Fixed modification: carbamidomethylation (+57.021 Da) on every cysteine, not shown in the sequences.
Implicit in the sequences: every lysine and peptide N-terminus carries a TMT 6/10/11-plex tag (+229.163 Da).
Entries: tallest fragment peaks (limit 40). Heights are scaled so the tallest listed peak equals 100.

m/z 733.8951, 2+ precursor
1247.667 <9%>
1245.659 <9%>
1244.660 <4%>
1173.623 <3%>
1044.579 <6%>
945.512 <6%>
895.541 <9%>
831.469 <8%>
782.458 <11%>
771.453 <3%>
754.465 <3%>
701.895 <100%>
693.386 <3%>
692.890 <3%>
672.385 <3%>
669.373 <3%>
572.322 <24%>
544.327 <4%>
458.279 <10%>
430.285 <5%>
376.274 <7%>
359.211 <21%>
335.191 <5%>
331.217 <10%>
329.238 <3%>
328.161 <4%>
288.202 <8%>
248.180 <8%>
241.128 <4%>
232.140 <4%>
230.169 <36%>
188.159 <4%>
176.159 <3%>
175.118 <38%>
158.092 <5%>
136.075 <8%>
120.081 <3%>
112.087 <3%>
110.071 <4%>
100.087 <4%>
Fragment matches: y1 +R (175.118); b1 +E (359.211); b2 +V (458.279); b3 +N (572.322); b4 +P (669.373); b5 +L (782.458); b6 +L (895.541); y1-NH3 (158.092); y7-CH4SO (831.469); y8-CH4SO (945.512); y9-CH4SO (1044.579); a1 (331.217); a2 (430.285); a3 (544.327); a5 (754.465); p-CH4SO²⁺ (701.895); Imm-R-NH3 (112.087); Imm-Y (136.075); tag ion (230.169)
Best candidate: EVNPLLYSM[Oxidation]R 99%
PTMs: oxidation on M9; Chemical formula: C62[13C]4H108N15[15N]O19S; Calculated mass: 1465.7802 Da; Cleavages seen: 7 of 9; Organism: Mus musculus; Measured neutral mass: 1465.776 Da; Order taken from the database: Y7-M9

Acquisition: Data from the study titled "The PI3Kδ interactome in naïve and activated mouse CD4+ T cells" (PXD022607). The biological material was derived from Mus musculus. The protein sample was treated with trypsin for digestion. Measured on Q Exactive Plus (HCD).